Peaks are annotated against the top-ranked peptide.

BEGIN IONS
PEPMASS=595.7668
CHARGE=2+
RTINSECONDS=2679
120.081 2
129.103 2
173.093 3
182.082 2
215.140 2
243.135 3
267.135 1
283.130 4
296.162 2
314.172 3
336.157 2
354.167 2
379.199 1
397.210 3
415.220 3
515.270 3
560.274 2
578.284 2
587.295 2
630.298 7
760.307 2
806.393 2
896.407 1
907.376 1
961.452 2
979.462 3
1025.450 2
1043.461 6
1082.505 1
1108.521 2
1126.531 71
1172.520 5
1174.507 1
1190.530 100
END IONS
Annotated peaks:
120.081,imm(F)
267.135,y2
515.270,b4
630.298,b5
760.307,b6-NH3
907.376,b7-NH3
961.452,b8-CH4SO
1025.450,b8
1190.530,p
Best candidate: RRSDDM[+15.9949]FTF
Confidence in the match: 90%
Mods: oxidation on M6; Molecular formula: C50H75N15O17S; Calculated mass: 1189.5186 Da; Precursor mass error: +0.4 ppm; Explained intensity: 48%; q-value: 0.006; Source protein: E3 SUMO-protein ligase RanBP2 (RANBP2, P49792); Position in protein: 1126-1134; Organism: Homo sapiens; Measured neutral mass: 1189.519 Da

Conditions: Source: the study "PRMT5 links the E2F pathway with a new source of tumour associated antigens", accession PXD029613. The sample was taken from Homo sapiens. Sample conditions: strain: HCT116; material: colon cancer cells. Protease treatment was omitted before the peptides were measured. Instrument used: Orbitrap Fusion Lumos.